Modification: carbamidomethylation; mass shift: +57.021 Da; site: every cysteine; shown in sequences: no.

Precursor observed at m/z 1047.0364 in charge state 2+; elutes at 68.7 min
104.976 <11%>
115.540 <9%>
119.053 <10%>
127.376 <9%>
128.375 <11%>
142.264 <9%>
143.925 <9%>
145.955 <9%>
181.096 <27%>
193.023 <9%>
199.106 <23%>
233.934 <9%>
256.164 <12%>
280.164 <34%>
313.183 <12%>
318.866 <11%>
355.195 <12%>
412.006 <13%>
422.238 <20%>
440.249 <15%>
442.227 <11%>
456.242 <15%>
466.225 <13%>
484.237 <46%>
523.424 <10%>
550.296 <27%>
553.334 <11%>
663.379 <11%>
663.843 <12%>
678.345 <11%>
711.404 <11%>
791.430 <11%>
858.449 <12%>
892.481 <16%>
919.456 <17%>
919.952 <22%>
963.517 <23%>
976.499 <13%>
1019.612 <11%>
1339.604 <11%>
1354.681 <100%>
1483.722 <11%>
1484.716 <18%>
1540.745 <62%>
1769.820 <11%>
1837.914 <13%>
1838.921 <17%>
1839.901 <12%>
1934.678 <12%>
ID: AALPTVGEPMYATQLANFAK
ID confidence: very likely, 90%
Cleavages seen: 9 of 19; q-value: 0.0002; Order not fixed by the main ion series: A1-L3, P4-V6, P9-Y11, A16-K20
Labelled peaks:
256.164: b3+
313.183: int(QLA)
355.195: int(PTVG)
484.237: int(PTVGE)
550.296: y5+
553.334: b6+
663.379: y6+
791.430: y7+
892.481: y8+
919.456: y17++
919.952: y17++ M+1
963.517: y9+
1354.681: y12+
1483.722: y13+
1484.716: y13+ M+1
1540.745: y14+
1837.914: y17+
1838.921: y17+ M+1

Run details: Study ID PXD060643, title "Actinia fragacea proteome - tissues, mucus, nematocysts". The specimen is from Actinia fragacea. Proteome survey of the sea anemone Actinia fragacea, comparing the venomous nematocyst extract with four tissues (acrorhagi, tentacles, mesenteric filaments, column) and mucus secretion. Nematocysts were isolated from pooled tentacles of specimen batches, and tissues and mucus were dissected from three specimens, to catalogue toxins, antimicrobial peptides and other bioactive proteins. Experimental condition: extract: SDT buffer protein extract, trypsin digest. The sample was digested using trypsin. Instrument | Q Exactive HF.